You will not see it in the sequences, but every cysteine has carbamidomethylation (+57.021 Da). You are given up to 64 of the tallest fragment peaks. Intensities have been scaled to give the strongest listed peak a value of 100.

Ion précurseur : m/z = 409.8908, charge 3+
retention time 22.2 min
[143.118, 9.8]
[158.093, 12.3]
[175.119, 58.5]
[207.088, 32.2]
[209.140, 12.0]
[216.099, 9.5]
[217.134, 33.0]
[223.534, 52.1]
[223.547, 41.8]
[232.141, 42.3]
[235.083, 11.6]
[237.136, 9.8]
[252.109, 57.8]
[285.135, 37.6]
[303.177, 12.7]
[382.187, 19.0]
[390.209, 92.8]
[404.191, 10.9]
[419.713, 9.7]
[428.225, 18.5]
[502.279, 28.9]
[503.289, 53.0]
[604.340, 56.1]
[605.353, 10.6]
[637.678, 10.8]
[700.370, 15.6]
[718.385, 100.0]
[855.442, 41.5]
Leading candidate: KPFHNTLSQR - almost certain, 99%
Elemental formula: C54H86N18O15
Calculated mass: 1226.6520 Da
Precursor mass error: -1.2 ppm
Backbone bonds with an ion: 7 of 9
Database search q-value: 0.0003
Observed mass: 1226.651 Da
Order not fixed by the main ion series: K1-F3
Peaks accounted for:
[143.118, 9.8] = ?
[158.093, 12.3] = y(1)-NH3
[175.119, 58.5] = y(1)
[207.088, 32.2] = ?
[209.140, 12.0] = ?
[216.099, 9.5] = internal NT
[217.134, 33.0] = ?
[223.534, 52.1] = ?
[223.547, 41.8] = ?
[232.141, 42.3] = ?
[235.083, 11.6] = ?
[237.136, 9.8] = ?
[252.109, 57.8] = internal HN
[285.135, 37.6] = internal FH
[303.177, 12.7] = y(2)
[382.187, 19.0] = internal PFH
[390.209, 92.8] = y(3)
[404.191, 10.9] = ?
[419.713, 9.7] = y(7)-NH3++
[428.225, 18.5] = y(7)++
[502.279, 28.9] = ?
[503.289, 53.0] = y(4)
[604.340, 56.1] = y(5)
[605.353, 10.6] = ?
[637.678, 10.8] = ?
[700.370, 15.6] = y(6)-H2O
[718.385, 100.0] = y(6)
[855.442, 41.5] = y(7)

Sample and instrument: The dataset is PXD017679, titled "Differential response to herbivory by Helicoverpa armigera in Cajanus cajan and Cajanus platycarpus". In terms of species, the sample is from Cajanus cajan. Recorded for this sample: material: leaf. Digested with trypsin. Mass spectrometer used: Q Exactive HF.